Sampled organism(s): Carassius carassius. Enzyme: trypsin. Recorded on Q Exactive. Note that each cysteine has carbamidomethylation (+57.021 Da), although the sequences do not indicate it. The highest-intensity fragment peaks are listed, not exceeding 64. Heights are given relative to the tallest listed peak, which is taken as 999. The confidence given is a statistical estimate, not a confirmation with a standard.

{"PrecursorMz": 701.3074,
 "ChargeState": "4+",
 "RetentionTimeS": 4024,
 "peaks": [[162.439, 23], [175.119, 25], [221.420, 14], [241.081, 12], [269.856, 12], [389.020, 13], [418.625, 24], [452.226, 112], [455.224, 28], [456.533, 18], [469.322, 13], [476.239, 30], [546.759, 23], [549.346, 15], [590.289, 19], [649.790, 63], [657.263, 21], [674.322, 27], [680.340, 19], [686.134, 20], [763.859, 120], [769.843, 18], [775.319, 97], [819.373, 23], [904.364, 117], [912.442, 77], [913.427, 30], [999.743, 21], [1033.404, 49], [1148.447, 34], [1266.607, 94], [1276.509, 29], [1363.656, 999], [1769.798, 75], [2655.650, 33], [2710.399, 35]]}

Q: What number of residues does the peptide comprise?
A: 23 residues long.

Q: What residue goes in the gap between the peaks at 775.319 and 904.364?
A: The difference is 129.045, which corresponds to glutamate (E), residue mass 129.043.

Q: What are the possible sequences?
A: DTERGSEEEDQYPSLDRDLDYNR
Confidence: secure, 99%

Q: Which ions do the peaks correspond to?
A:
175.119,y1
452.226,y3
455.224,y11+++
476.239,y7++
590.289,y9++
680.340,y5
763.859,y12++
775.319,b7
819.373,y13-NH3++
904.364,b8
1033.404,b9
1148.447,b10
1266.607,y10
1363.656,y11
1769.798,y14